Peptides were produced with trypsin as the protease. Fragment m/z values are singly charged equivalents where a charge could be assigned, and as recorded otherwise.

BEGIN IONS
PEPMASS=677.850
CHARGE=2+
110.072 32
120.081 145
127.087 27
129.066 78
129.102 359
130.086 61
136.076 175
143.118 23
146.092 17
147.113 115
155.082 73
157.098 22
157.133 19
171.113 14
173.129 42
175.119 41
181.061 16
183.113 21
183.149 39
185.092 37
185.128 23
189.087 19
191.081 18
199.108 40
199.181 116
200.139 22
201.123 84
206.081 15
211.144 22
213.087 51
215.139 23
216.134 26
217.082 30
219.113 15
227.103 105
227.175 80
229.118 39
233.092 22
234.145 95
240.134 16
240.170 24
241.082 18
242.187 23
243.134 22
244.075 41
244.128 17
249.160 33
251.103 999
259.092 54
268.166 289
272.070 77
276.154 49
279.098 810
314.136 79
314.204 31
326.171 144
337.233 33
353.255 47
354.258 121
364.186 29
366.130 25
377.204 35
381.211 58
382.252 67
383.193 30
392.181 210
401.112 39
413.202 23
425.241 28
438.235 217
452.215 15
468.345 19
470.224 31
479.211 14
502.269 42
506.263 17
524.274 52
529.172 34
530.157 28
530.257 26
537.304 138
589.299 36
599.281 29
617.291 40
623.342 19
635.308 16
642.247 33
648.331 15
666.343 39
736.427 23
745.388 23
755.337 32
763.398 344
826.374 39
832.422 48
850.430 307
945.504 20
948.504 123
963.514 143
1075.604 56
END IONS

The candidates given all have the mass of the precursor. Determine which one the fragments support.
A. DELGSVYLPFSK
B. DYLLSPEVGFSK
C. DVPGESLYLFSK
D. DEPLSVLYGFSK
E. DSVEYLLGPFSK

Selected: B, DYLLSPEVGFSK. Matched b and y fragment ions: 3 for A, 11 for B, 3 for C, 4 for D and 3 for E.

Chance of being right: 0.99
Matched peaks:
ion	m/z
imm. F	120.08
y1-H2O	129.10
y1-NH3	130.09
imm. Y	136.08
y1	147.11
internal-VG	157.10
internal-LS-CO	173.13
internal-LS-H2O	183.11
internal-SP	185.09
internal-PE-CO	199.11
internal-LL-CO	199.18
internal-LS	201.12
y2-H2O	216.13
internal-PE	227.10
internal-LL	227.18
internal-EV	229.12
y2	234.15
a2	251.10
b2	279.10
internal-SPE	314.14
internal-PEV	326.17
a3	364.19
y3	381.21
internal-PEVG	383.19
b3	392.18
internal-SPEV	413.20
y4	438.24
internal-PEVGF	530.26
y5	537.30
internal-PEVGFS	617.29
y6-H2O	648.33
y6	666.34
y7-H2O	745.39
y7	763.40
y8-H2O	832.42
y8	850.43
y9-H2O	945.50
y9	963.51